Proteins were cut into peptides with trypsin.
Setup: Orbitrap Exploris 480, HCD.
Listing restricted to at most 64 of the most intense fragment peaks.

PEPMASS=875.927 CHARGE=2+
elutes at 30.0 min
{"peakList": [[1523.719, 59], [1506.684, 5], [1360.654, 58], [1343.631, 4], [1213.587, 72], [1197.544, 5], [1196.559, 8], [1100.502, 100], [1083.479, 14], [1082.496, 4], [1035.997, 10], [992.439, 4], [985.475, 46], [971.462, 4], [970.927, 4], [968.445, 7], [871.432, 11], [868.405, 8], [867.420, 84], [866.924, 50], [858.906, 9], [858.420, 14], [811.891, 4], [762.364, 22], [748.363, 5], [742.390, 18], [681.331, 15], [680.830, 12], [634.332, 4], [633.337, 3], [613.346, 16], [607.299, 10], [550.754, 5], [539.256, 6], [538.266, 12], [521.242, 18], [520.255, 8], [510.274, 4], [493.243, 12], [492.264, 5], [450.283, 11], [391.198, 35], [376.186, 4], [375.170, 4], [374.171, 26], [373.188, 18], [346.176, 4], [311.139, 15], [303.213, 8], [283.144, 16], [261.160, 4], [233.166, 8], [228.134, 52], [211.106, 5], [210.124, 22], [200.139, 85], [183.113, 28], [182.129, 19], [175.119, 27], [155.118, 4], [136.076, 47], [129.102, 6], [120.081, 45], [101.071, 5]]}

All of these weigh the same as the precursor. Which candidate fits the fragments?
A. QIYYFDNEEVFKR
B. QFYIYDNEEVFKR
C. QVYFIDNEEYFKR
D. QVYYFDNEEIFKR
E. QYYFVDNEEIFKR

Answer: C
How many b and y ions match? 4 for A, 4 for B, 20 for C, 10 for D and 4 for E.

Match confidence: 0.99
Marked peaks: 101.071 a1; 120.081 imm F; 136.076 imm Y; 175.119 y1; 200.139 a2; 210.124 b2-H2O; 211.106 b2-NH3; 228.134 b2; 233.166 internal FI-CO; 261.160 internal FI; 283.144 internal YF-CO; 303.213 y2; 311.139 internal YF; 373.188 b3-H2O; 374.171 b3-NH3; 376.186 internal FID; 391.198 b3; 450.283 y3; 493.243 y7++; 510.274 a4; 520.255 b4-H2O; 521.242 b4-NH3; 538.266 b4; 550.754 y8++; 607.299 y9++; 613.346 y4; 633.337 b5-H2O; 680.830 y10++; 681.331 y10++ M+1; 742.390 y5; 748.363 b6-H2O; 762.364 y11++; 811.891 y12++; 866.924 p-H2O++; 867.420 p-NH3++; 871.432 y6; 968.445 y7-NH3; 985.475 y7; 992.439 b8-NH3; 1082.496 y8-H2O; 1083.479 y8-NH3; 1100.502 y8; 1196.559 y9-NH3; 1213.587 y9; 1343.631 y10-NH3; 1360.654 y10; 1506.684 y11-NH3; 1523.719 y11